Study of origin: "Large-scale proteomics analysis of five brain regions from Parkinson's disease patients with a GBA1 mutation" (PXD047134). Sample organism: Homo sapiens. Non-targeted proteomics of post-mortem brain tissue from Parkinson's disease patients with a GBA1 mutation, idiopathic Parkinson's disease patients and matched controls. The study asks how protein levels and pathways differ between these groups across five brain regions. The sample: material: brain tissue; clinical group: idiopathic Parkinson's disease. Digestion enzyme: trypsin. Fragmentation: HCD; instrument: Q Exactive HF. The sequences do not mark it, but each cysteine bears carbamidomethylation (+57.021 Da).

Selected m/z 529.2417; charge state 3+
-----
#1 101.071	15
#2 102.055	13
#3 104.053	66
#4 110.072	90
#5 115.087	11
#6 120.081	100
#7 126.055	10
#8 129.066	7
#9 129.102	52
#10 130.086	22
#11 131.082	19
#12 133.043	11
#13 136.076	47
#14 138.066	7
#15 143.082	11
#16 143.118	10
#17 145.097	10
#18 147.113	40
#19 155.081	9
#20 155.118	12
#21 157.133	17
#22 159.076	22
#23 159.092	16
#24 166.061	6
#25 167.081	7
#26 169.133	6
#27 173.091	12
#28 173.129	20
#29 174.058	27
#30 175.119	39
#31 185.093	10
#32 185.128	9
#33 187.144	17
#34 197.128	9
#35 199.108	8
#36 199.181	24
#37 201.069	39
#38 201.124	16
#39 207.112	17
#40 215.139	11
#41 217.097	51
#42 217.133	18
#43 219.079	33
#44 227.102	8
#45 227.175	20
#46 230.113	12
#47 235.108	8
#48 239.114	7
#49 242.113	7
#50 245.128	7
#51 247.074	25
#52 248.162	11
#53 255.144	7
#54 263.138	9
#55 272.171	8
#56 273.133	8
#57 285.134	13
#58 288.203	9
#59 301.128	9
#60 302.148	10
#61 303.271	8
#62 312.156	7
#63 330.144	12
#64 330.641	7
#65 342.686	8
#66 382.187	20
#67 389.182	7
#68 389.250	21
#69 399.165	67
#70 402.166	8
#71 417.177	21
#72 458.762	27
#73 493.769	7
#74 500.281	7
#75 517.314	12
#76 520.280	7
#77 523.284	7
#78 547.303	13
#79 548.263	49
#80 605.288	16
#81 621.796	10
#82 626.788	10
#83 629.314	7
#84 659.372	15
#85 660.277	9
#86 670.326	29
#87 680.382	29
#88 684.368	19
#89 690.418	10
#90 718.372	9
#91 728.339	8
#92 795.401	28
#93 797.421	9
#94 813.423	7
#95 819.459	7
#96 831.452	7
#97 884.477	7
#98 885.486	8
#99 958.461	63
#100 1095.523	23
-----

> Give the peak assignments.
y1 +R (175.119), y2 +L (288.203), y3 +T (389.250), y4 +Q (517.314), y6 +DY (795.401), y7 +Y (958.461), y8 +H (1095.523), y8^2 (548.263), y9^2 +F (621.796), y10^2 +P (670.326), b2 +MD (247.074), y4-NH3 (500.281), a2 (219.079), int(PFH) (382.187), int(PFHYD) (660.277), Imm-Q (101.071), Imm-M (104.053), Imm-H (110.072), Imm-F (120.081), Imm-Y (136.076)

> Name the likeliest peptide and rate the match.
MDPFHYDYQTLR 99%

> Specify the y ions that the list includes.
y1, y2, y3, y4, y6, y7, y8, y9 and y10.

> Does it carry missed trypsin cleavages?
Zero.